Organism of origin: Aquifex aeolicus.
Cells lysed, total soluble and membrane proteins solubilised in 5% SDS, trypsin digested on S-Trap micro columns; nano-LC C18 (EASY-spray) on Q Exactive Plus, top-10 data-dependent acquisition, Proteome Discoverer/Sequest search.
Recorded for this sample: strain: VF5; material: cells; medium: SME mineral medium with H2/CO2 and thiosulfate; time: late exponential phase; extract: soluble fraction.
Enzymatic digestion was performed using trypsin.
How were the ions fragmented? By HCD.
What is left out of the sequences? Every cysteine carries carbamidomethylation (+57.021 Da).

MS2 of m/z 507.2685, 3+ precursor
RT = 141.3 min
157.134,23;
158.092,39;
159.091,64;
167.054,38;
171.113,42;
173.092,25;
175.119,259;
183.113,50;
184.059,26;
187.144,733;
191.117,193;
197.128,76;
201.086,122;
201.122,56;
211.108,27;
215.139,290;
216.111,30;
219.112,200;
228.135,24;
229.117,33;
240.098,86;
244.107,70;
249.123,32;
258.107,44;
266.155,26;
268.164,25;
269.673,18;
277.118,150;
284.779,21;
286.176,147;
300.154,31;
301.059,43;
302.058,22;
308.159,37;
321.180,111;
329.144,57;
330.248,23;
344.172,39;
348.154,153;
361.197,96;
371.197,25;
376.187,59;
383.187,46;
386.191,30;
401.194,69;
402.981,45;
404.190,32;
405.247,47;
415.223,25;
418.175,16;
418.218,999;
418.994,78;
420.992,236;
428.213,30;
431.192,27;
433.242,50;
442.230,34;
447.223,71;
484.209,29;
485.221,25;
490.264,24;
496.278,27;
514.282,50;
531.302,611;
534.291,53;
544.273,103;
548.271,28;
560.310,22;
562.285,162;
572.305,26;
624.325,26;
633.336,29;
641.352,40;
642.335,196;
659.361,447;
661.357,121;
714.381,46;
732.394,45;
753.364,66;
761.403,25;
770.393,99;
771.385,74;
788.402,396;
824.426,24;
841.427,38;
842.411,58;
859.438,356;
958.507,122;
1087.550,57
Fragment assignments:
| m/z | ion |
|---|---|
| 175.119 | y_1 |
| 361.197 | y_2 |
| 418.218 | y_3 |
| 531.302 | y_4 |
| 266.155 | y_4^2+ |
| 659.361 | y_5 |
| 788.402 | y_6 |
| 859.438 | y_7 |
| 958.507 | y_8 |
| 1087.550 | y_9 |
| 544.273 | y_9^2+ |
| 215.139 | b_2 |
| 286.176 | b_3 |
| 433.242 | b_4 |
| 562.285 | b_5 |
| 661.357 | b_6 |
| 732.394 | b_7 |
| 158.092 | y_1-NH3 |
| 344.172 | y_2-NH3 |
| 401.194 | y_3-NH3 |
| 642.335 | y_5-NH3 |
| 770.393 | y_6-H2O |
| 386.191 | y_6-NH3^2+ |
| 841.427 | y_7-H2O |
| 842.411 | y_7-NH3 |
| 197.128 | b_2-H2O |
| 268.164 | b_3-H2O |
| 714.381 | b_7-H2O |
| 187.144 | a_2 |
| 405.247 | a_4 |
| 534.291 | a_5 |
| 171.113 | int(VA) |
| 173.092 | int(AE-CO) |
| 191.117 | int(AF-CO) |
| 201.086 | int(AE) |
| 201.122 | int(EV-CO) |
| 211.108 | int(EV-H2O) |
| 216.111 | int(GW-CO) |
| 219.112 | int(AF) |
| 229.117 | int(EV) |
| 240.098 | int(EQ-H2O) |
| 244.107 | int(GW) |
| 249.123 | int(FE-CO) |
| 258.107 | int(EQ) |
| 277.118 | int(FE) |
| 300.154 | int(EVA) |
| 329.144 | int(AEQ) |
| 348.154 | int(AFE) |
| 376.187 | int(FEV) |
| 428.213 | int(VAEQ) |
| 442.230 | int(AEQL) |
| 447.223 | int(AFEV) |
| 159.091 | Imm-W |
Possible peptides:
1. TLAFEVAEQLGWR, probability 99%
Calculated monoisotopic mass: 1518.7831 Da
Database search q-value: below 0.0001
From protein: Threonine synthase (thrC1, O66864)
Taxon: Aquifex aeolicus
Measured neutral mass: 1518.784 Da